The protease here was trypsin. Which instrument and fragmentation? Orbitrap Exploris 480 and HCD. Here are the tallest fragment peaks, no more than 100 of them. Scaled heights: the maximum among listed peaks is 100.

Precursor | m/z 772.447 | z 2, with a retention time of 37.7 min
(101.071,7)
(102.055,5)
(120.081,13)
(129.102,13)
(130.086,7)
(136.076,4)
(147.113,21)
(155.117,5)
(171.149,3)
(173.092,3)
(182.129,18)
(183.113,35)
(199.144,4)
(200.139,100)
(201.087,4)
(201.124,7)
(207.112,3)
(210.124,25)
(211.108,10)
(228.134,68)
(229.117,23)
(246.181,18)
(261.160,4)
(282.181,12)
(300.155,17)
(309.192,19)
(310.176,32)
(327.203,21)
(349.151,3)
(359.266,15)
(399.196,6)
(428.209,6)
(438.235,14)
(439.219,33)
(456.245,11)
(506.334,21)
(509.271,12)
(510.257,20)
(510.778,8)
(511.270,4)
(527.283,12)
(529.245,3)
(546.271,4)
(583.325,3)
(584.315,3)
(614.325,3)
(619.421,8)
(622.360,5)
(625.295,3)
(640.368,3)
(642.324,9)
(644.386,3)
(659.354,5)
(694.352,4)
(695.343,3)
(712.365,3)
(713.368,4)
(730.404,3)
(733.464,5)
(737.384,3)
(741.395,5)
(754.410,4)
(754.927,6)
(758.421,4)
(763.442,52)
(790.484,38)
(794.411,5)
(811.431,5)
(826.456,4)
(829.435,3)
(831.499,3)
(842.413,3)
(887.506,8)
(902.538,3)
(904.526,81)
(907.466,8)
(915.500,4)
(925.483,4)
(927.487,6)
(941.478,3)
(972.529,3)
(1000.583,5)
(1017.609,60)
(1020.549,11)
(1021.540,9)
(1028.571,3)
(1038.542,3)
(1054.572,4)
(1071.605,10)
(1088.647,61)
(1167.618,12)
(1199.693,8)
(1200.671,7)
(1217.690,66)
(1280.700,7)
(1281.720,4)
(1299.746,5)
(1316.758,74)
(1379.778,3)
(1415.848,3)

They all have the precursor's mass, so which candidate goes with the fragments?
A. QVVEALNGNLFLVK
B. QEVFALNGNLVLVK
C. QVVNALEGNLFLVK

Candidate A. b and y ions matched in the spectrum: 20 for A, 4 for B and 16 for C.

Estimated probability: 99%
Fragment assignments:
* 147.113 = y1
* 246.181 = y2
* 359.266 = y3
* 506.334 = y4
* 619.421 = y5
* 733.464 = y6
* 790.484 = y7
* 904.526 = y8
* 1017.609 = y9
* 1088.647 = y10
* 1217.690 = y11
* 1316.758 = y12
* 228.134 = b2
* 327.203 = b3
* 456.245 = b4
* 527.283 = b5
* 640.368 = b6
* 754.410 = b7
* 811.431 = b8
* 925.483 = b9
* 129.102 = y1-18
* 130.086 = y1-17
* 887.506 = y8-17
* 1000.583 = y9-17
* 1200.671 = y11-17
* 210.124 = b2-18
* 211.108 = b2-17
* 309.192 = b3-18
* 310.176 = b3-17
* 438.235 = b4-18
* 439.219 = b4-17
* 509.271 = b5-18
* 510.257 = b5-17
* 622.360 = b6-18
* 737.384 = b7-17
* 794.411 = b8-17
* 907.466 = b9-18
* 1020.549 = b10-18
* 1021.540 = b10-17
* 1167.618 = b11-18
* 1280.700 = b12-18
* 1379.778 = b13-18
* 101.071 = a1
* 200.139 = a2
* 763.442 = precursor-18(2+)
* 171.149 = int. VV-28
* 173.092 = int. EA-28
* 199.144 = int. VV
* 201.087 = int. EA
* 201.124 = int. VE-28
* 229.117 = int. VE
* 261.160 = int. LF
* 300.155 = int. VEA
* 399.196 = int. LNGN
* 102.055 = imm E
* 120.081 = imm F